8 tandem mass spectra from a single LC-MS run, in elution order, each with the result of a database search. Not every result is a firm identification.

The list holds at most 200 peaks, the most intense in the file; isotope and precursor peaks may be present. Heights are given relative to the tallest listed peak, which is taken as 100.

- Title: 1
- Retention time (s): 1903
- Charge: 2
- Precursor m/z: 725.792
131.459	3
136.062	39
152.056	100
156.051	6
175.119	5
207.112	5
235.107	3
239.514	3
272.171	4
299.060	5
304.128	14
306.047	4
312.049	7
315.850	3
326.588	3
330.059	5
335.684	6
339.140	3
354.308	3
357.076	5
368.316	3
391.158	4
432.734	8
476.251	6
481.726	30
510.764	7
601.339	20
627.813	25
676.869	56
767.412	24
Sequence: SFS(ph)SPPS(ph)PSNKR (very likely); alternatively S(ph)FSSPPS(ph)PSNKR (long shot)
Marked peaks, assuming the first:
m/z 481.726: y8²⁺
m/z 767.412: y7-H3PO4
m/z 601.339: y5
m/z 304.128: b3-H3PO4
m/z 432.734: y8-H3PO4²⁺
m/z 335.684: y6-H3PO4²⁺
m/z 476.251: y9-H3PO4²⁺
m/z 175.119: y1
m/z 207.112: a2
m/z 391.158: b4-H3PO4
m/z 235.107: b2

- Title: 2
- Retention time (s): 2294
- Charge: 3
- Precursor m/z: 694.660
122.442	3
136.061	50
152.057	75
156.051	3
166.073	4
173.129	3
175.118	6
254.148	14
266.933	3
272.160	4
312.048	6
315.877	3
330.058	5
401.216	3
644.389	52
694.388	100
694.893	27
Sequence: ASIANSDGPTAGSQT(ph)PPFKR (long shot); alternatively ASIANSDGPTAGS(ph)QTPPFKR (long shot); alternatively ASIANS(ph)DGPTAGSQTPPFKR (long shot); alternatively ASIANSDGPT(ph)AGSQTPPFKR (long shot)
Marked peaks, assuming the first:
m/z 644.389: y5
m/z 254.148: b3-H2O
m/z 175.118: y1
m/z 272.160: b3

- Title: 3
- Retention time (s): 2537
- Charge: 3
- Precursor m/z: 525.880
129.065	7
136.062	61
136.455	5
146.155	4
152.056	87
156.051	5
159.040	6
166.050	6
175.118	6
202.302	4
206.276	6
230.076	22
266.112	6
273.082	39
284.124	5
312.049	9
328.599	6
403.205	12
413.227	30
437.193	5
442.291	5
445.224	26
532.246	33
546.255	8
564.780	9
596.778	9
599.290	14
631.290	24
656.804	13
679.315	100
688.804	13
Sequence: TDS(ph)TSDGRPAWM(ox)R (very likely)
Marked peaks:
m/z 413.227: y7-CH4SO²⁺
m/z 445.224: y7²⁺
m/z 631.290: y11-H3PO4²⁺
m/z 688.804: y12-H3PO4²⁺
m/z 564.780: y10-CH4SO²⁺
m/z 596.778: y10²⁺
m/z 546.255: y9²⁺
m/z 175.118: y1

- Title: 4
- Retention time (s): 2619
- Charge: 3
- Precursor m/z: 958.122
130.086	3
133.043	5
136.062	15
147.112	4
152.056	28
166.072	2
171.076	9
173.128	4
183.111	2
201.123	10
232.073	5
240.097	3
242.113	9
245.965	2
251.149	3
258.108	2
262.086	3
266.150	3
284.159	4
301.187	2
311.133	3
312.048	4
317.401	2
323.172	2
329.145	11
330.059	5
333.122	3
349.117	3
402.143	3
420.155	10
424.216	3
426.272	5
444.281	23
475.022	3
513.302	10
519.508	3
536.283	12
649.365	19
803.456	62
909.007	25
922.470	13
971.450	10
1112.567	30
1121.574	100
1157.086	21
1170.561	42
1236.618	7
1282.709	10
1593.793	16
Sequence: ISTC(cam)APSTLHITQNTEQELHS(ph)PTVK (very likely)
Marked peaks:
m/z 1121.574: y20-H3PO4²⁺
m/z 1170.561: y20²⁺
m/z 444.281: y4
m/z 1157.086: y21-H3PO4²⁺
m/z 649.365: internal PSTLHI
m/z 1593.793: y14-H3PO4
m/z 922.470: y16-H3PO4²⁺
m/z 536.283: internal PSTLH
m/z 513.302: y5-H3PO4
m/z 971.450: y16²⁺
m/z 201.123: b2
m/z 420.155: internal STC(cam)A
m/z 426.272: y4-H2O
m/z 133.043: immonium C(cam)
m/z 232.073: internal C(cam)A
m/z 173.128: a2
m/z 284.159: b3-H2O
m/z 147.112: y1
m/z 240.097: internal EQ-H2O
m/z 262.086: internal TC(cam)
m/z 130.086: y1-NH3
m/z 333.122: internal TC(cam)A
m/z 349.117: internal STC(cam)
m/z 251.149: internal LH
m/z 183.111: b2-H2O
m/z 258.108: internal EQ

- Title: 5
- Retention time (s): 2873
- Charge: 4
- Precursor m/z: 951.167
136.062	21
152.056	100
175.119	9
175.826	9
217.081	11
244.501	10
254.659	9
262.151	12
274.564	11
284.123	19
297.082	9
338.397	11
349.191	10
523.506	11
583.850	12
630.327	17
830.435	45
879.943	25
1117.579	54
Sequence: S(ph)PVQEASSATDTDTNSQEDPADTASVSSLSLSTGHTK (long shot); alternatively SPVQEASSATDTDTNS(ph)QEDPADTASVSSLSLSTGHTK (long shot); alternatively SPVQEAS(ph)SATDTDTNSQEDPADTASVSSLSLSTGHTK (long shot); alternatively SPVQEASS(ph)ATDTDTNSQEDPADTASVSSLSLSTGHTK (long shot)
Marked peaks, assuming the first:
m/z 1117.579: y11
m/z 830.435: y8
m/z 879.943: y18²⁺
m/z 284.123: internal DPA
m/z 630.327: y6

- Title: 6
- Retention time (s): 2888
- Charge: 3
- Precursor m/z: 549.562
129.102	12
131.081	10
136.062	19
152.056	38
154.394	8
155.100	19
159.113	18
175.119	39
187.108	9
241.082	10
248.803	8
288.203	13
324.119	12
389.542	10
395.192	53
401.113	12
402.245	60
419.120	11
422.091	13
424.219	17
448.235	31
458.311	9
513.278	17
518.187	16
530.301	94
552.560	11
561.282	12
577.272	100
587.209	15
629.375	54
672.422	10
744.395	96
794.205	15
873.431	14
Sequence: S(ph)M(ox)SDVSAEDVQNLR (likely); alternatively SM(ox)S(ph)DVSAEDVQNLR (long shot); alternatively SM(ox)SDVS(ph)AEDVQNLR (long shot)
Marked peaks, assuming the first:
m/z 744.395: y6
m/z 530.301: y4
m/z 402.245: y3
m/z 629.375: y5
m/z 175.119: y1
m/z 159.113: internal VS-CO
m/z 513.278: y4-NH3
m/z 518.187: b5-H3PO4
m/z 873.431: y7
m/z 288.203: y2
m/z 419.120: b4-H3PO4
m/z 187.108: internal VS

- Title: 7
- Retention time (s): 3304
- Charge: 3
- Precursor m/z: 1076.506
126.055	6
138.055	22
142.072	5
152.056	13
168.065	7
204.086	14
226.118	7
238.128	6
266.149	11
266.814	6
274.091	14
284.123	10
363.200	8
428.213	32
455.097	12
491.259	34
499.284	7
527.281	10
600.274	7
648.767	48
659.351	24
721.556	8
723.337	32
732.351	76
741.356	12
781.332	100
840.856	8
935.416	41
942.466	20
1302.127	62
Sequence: EAAVGVPPPAQPAPGEPTPPAPPS(ph)PDWTSSSR (toss-up)
Marked peaks:
m/z 781.332: y14²⁺
m/z 732.351: y14-H3PO4²⁺
m/z 1302.127: y26-H3PO4²⁺
m/z 648.767: y11²⁺
m/z 935.416: y8
m/z 491.259: internal PPPAQ
m/z 723.337: y6
m/z 428.213: b5
m/z 266.149: internal PPA
m/z 527.281: b6
m/z 284.123: internal PGE
m/z 363.200: internal PPPA
m/z 499.284: a6
m/z 226.118: internal QP

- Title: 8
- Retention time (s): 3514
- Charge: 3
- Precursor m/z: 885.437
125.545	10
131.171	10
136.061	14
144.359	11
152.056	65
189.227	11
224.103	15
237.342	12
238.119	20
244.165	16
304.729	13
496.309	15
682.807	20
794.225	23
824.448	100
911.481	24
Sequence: ADTTTPTPTAILAPGS(ph)PASPPGSLEPK (long shot); alternatively ADTTT(ph)PTPTAILAPGSPASPPGSLEPK (long shot); alternatively ADTTTPT(ph)PTAILAPGSPASPPGSLEPK (long shot)
Marked peaks, assuming the first:
m/z 824.448: y8
m/z 911.481: y9
m/z 244.165: y2
m/z 496.309: internal PTAIL

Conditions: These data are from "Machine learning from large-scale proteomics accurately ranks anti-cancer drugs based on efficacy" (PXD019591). Species of origin: Homo sapiens. Conditions of this sample: material: cancer cell line. The proteins were cleaved with trypsin. The peptides were measured on Q Exactive Plus.